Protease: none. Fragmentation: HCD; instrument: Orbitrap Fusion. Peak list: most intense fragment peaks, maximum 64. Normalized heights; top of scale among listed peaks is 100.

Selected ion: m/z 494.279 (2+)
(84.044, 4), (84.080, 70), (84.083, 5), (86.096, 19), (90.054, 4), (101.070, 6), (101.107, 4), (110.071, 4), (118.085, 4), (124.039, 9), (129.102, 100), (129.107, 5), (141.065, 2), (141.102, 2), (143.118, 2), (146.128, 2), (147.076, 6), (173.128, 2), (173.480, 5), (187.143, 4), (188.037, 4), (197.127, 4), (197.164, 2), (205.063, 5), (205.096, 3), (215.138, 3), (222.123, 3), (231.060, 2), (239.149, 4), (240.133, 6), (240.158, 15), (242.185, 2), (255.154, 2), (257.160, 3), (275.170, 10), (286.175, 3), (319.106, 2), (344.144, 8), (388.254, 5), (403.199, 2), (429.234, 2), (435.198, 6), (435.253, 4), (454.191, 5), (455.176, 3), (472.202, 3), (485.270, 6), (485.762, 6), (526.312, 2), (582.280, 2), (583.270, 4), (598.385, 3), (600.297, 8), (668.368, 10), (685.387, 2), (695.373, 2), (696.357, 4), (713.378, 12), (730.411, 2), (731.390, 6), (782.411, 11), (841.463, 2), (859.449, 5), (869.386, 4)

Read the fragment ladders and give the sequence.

Given a precursor m/z of 494.279 and a charge of 2+, the neutral mass equals 986.543 Da.

y fragments, read from the C-terminus, starting with one water and one proton (19.018):
y1 90.054: +71.036 = A
y2 147.076: +57.022 = G
y3 275.170: +128.094 = K
y4 388.254: +113.084 = L/I
y(n) 731.390: +343.136 = an open gap
y(n) 859.449: +128.059 = Q
Subtract the last y ion from the whole peptide (MH+): 128.10 = K

Beginning at a proton (1.007), read the b ions from the N-terminus:
b2 257.160: +256.153 = maybe K + Q; order not shown
b4 485.270: +228.110 = maybe D + L/I, or E + V, or M + P; order not shown
b5 600.297: +115.027 = D
b6 713.378: +113.081 = L/I
Delta (MH+ - H2O - last b): 256.16 = maybe K + Q; order not shown

These singly charged ions give only part of the sequence: KQ(228.110 Da)DLKGA. Mass does not tell L from I, so L stands for either.

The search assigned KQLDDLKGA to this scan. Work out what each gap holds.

Gap 228.110 -> LD (228.111)
Calculated mass 986.540 Da; observed 986.543 Da.

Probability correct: 0.99
Identified fragments:
84.044 → immonium Q-NH3
84.080 → immonium K-NH3
86.096 → immonium L/I
90.054 → y1
101.070 → immonium Q
101.107 → a1
147.076 → y2
239.149 → b2-H2O
240.133 → b2-NH3
257.160 → b2
275.170 → y3
344.144 → internal LDD
388.254 → y4
472.202 → internal QLDD
485.270 → b4
485.762 → parent-NH3^2
582.280 → b5-H2O
583.270 → b5-NH3
600.297 → b5
685.387 → a6
695.373 → b6-H2O
696.357 → b6-NH3
713.378 → b6
731.390 → y7
859.449 → y8